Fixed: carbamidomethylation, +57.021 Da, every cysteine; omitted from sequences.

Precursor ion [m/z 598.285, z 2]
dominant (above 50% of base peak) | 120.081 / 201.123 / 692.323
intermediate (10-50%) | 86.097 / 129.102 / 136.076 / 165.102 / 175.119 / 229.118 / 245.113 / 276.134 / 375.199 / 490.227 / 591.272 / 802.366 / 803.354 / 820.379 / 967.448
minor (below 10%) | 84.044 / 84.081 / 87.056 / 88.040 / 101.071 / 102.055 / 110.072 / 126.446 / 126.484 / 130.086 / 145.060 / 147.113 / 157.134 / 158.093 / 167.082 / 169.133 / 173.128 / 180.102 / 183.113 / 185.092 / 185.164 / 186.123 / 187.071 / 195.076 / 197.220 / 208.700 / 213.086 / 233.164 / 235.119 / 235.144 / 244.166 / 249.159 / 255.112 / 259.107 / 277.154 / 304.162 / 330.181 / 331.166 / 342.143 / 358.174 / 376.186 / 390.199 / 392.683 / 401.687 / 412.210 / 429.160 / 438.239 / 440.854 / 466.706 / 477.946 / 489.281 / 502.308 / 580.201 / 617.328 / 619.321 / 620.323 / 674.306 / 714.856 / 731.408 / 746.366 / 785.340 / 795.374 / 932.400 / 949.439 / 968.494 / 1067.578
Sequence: DLFQTTDAER
Confidence: high
Modifications: none; Theoretical neutral mass: 1194.5517 Da; Backbone bonds with an ion: 8 of 9; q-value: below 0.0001; Source protein: Phosphoacetylglucosamine mutase (SMACR_05188, A0A8S8ZSI7); Location: 472-481; Organism: Sordaria macrospora; Residues whose order the peaks leave open: D1-L2
Fragment annotation:
mz,ion
175.119,y1
304.162,y2
375.199,y3
490.227,y4
591.272,y5
692.323,y6
820.379,y7
967.448,y8
229.118,b2
376.186,b3
158.093,y1-17
674.306,y6-18
802.366,y7-18
401.687,y7-18(2+)
949.439,y8-18
358.174,b3-18
803.354,b7-18
88.040,a1
201.123,a2
187.071,int. DA
276.134,int. FQ
84.044,imm. E-18
86.097,imm. L/I
101.071,imm. Q
102.055,imm. E
120.081,imm. F

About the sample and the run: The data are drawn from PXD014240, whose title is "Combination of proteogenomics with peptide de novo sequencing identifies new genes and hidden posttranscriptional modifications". In terms of species, the sample is from Sordaria macrospora. Sample details: strain: R19027 (wild type); genotype: wild type; genome: PRJNA391581; material: mycelium; time: 7 days; medium: BMM liquid medium; method: trypsin digestion, pH 8. Digestion was done with trypsin.